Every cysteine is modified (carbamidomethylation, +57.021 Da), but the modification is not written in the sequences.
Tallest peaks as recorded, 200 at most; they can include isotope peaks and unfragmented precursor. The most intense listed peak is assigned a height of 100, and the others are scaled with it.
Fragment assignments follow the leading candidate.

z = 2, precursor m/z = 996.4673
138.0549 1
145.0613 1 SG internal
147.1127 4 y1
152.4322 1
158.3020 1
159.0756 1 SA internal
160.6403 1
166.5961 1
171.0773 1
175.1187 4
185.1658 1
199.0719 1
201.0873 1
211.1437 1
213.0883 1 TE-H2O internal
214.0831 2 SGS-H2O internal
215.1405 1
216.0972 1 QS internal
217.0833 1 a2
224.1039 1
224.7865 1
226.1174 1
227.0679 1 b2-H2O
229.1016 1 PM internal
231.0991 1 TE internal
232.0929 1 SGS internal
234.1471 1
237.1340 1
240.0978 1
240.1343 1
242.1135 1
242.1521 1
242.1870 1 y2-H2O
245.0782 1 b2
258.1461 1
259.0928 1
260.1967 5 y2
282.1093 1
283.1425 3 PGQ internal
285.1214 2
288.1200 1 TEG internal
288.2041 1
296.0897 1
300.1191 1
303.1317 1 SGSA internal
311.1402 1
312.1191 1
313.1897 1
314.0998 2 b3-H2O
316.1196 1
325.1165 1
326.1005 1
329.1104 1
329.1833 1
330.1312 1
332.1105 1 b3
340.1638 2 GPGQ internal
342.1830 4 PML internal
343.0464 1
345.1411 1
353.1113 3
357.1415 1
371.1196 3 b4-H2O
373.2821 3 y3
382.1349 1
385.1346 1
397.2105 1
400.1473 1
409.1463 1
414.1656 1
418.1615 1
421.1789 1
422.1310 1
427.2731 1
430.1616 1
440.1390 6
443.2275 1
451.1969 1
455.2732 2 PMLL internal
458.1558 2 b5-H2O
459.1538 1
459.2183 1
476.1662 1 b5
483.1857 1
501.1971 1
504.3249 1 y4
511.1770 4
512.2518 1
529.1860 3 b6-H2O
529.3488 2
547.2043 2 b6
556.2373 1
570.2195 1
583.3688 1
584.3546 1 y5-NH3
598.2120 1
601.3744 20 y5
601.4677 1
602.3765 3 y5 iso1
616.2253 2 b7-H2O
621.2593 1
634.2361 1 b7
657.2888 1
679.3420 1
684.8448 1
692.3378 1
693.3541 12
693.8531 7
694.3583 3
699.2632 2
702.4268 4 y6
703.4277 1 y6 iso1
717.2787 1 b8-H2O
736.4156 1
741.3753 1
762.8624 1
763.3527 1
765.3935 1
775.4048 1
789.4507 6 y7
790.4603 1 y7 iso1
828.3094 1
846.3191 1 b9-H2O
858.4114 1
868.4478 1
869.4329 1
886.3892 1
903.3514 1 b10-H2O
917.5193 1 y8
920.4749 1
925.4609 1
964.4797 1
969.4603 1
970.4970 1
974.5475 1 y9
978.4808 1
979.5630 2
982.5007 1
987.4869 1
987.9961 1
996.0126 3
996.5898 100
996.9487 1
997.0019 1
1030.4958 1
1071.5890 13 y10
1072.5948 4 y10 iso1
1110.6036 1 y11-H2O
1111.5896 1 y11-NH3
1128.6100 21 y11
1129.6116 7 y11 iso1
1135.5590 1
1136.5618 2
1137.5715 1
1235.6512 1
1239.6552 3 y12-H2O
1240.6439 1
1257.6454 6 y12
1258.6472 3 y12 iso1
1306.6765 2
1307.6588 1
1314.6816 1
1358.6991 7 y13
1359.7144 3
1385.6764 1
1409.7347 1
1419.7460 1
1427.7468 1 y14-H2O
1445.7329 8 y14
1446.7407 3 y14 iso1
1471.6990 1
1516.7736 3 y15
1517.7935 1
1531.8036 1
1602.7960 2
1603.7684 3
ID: EDSGSASTEGPGQSTPMLLK
Match probability: 0.99
Modified residues: none
Bond coverage: 17 of 19
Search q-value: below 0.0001
From protein: Chromatin assembly factor 1 subunit A (Chaf1a, Q9QWF0)
Taxon: Mus musculus
Measured neutral mass: 1990.920 Da
Residues the ladder does not order: E1-D2, G4-S5

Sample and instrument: The sample was obtained from Mus musculus. Experimental condition: genotype: wild type. Digestion protease: trypsin. Spectra were acquired by HCD fragmentation.